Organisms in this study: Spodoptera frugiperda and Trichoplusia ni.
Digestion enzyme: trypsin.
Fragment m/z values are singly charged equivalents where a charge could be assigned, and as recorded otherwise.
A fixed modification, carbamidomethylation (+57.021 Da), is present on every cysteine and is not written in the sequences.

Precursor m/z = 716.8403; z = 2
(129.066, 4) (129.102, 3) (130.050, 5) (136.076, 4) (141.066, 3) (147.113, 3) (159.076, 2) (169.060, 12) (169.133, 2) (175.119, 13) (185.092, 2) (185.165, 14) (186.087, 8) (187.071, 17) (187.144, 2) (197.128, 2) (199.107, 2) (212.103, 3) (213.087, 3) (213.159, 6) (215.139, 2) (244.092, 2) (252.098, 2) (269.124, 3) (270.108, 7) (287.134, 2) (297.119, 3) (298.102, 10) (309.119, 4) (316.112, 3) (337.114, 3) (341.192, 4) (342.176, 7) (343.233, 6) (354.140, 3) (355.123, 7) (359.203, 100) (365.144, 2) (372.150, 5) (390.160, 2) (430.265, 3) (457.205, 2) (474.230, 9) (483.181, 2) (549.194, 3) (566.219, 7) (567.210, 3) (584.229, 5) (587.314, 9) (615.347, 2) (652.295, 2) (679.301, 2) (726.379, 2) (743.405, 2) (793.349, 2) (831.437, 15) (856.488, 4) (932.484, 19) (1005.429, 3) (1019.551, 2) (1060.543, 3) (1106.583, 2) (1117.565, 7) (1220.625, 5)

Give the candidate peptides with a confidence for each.
EGEGQTIMLDPSR
Certainty: confident

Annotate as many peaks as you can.
159.076 (a2), 169.060 (b2-H2O), 175.119 (y1), 185.092 (internal PS), 186.087 (internal GQ), 187.071 (b2), 187.144 (internal TI-CO), 197.128 (internal TI-H2O), 213.087 (internal DP), 215.139 (internal TI), 244.092 (internal GEG), 269.124 (internal GQT-H2O), 287.134 (internal GQT), 298.102 (b3-H2O), 316.112 (b3), 341.192 (y3-H2O), 342.176 (y3-NH3), 355.123 (b4-H2O), 359.203 (y3), 372.150 (internal GEGQ), 457.205 (y4-NH3), 474.230 (y4), 483.181 (b5-H2O), 584.229 (b6-H2O), 587.314 (y5), 831.437 (y7), 932.484 (y8), 1060.543 (y9), 1117.565 (y10)

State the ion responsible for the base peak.
It is y3 at m/z 359.203: the last 3 residues (PSR), charge 1+.

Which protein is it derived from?
Elongation factor G, mitochondrial (LOC118273526, A0A9R0ENB6, Spodoptera frugiperda), residues 330 to 342 (other genes whose proteins hold it: 1).

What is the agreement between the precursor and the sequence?
The mass error is -0.2 ppm, as the calculated m/z is 716.8405.

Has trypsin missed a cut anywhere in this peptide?
Missed sites: 0.